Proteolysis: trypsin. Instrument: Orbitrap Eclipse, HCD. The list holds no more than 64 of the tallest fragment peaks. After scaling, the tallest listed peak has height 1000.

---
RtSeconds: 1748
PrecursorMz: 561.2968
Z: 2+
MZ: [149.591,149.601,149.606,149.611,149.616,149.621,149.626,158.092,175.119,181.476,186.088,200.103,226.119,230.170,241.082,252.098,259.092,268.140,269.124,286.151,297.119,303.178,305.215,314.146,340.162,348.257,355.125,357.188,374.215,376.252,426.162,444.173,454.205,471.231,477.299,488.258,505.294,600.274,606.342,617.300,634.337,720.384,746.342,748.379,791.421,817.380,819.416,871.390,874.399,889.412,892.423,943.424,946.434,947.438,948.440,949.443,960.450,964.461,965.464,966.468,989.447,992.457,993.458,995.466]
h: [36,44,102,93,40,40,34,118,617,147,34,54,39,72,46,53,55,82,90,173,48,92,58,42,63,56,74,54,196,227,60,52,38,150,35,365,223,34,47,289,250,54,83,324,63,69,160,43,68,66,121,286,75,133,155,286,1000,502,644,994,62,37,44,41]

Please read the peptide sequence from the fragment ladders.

Precursor m/z 561.2968 at 2+ works out to 1120.579 Da neutral mass.

The y series goes from the C-terminus, and its starting value is water plus a proton (19.018):
y1 175.119: +156.101 = R
y2 303.178: +128.059 = Q
y3 374.215: +71.037 = A
y4 488.258: +114.043 = N
y5 617.300: +129.042 = E
y6 746.342: +129.042 = E
Gap from the last y ion to MH+: 375.24 = A with the terminal +304.21

b series, read from the N-terminus, starting from a proton (1.007):
b1 376.252: +375.245 = A with the terminal +304.21
b2 505.294: +129.042 = E
b3 634.337: +129.043 = E
b4 748.379: +114.042 = N
b5 819.416: +71.037 = A
Remaining mass between the last b ion and MH+ - H2O: 284.16 = possibly Q + R

Match: (+304.21)-AEENAQR, calculated mass 1120.580 Da.

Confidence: 99%
Assignments:
  158.092 y1-NH3
  175.119 y1
  286.151 y2-NH3
  303.178 y2
  305.215 tag ion
  314.146 internal-NAQ
  348.257 a1
  357.188 y3-NH3
  374.215 y3
  376.252 b1
  444.173 internal-EENA
  471.231 y4-NH3
  477.299 a2
  488.258 y4
  505.294 b2
  600.274 y5-NH3
  606.342 a3
  617.300 y5
  634.337 b3
  720.384 a4
  746.342 y6
  748.379 b4
  791.421 a5
  819.416 b5